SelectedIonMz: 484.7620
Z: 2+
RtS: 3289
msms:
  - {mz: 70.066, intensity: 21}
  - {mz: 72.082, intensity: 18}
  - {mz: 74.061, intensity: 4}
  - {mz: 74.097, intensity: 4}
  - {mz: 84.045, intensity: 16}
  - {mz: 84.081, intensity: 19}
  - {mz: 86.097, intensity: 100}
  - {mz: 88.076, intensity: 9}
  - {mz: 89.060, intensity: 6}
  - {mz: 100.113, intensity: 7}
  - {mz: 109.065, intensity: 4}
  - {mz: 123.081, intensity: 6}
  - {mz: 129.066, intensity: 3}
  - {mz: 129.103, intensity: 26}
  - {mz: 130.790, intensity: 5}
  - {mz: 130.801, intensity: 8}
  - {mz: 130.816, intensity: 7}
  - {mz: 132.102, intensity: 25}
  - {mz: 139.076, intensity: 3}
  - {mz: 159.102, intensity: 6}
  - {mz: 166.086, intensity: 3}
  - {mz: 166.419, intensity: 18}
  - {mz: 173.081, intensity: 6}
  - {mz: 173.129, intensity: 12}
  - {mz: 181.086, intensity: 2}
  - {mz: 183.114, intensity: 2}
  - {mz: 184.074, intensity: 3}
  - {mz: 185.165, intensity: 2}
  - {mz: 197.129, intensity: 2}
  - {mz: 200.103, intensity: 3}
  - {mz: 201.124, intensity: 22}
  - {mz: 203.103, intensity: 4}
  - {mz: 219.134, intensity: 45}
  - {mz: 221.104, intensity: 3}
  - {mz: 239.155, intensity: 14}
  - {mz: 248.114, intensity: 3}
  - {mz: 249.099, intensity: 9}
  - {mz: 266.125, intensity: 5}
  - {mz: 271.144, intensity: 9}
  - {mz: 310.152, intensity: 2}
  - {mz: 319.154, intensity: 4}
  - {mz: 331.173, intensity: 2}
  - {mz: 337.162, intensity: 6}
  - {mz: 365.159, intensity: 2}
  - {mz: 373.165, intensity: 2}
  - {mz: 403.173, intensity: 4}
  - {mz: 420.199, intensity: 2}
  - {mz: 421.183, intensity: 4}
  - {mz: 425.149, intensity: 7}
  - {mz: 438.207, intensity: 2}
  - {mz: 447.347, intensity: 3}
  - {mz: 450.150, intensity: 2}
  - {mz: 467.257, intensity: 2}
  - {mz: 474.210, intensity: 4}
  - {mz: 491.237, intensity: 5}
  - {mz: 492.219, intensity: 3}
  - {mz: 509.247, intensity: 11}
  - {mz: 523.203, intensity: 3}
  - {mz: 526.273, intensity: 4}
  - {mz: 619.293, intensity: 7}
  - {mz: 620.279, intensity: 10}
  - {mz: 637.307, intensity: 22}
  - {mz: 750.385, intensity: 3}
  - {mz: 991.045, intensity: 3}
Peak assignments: 132.10 is y1; 219.13 is y2; 266.13 is b2; 337.16 is b3; 438.21 is b4; 509.25 is b5; 637.31 is b6; 319.15 is b6^2+; 750.39 is b7; 201.12 is y2-H2O; 248.11 is b2-H2O; 249.10 is b2-NH3; 420.20 is b4-H2O; 421.18 is b4-NH3; 491.24 is b5-H2O; 492.22 is b5-NH3; 619.29 is b6-H2O; 620.28 is b6-NH3; 310.15 is b6-H2O^2+; 200.10 is internal AQ; 74.06 is Imm-T; 84.05 is Imm-Q-NH3; 86.10 is Imm-L/I
Peptide matches:
#1 QHATAQLSL: firm
PTMs: none
Elemental formula: C41H69N13O14
Precursor error: +0.8 ppm
Explained intensity: 54%
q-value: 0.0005
Protein's organism: Homo sapiens
Precursor neutral mass: 967.509 Da

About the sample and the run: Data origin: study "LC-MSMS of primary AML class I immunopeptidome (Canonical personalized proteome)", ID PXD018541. Organism: Homo sapiens. The sample: material: leukemic blasts; clinical group: acute myeloid leukemia; extract: MHC class I peptides. Digestion protocol: none (no protease). These spectra were measured on Q Exactive HF.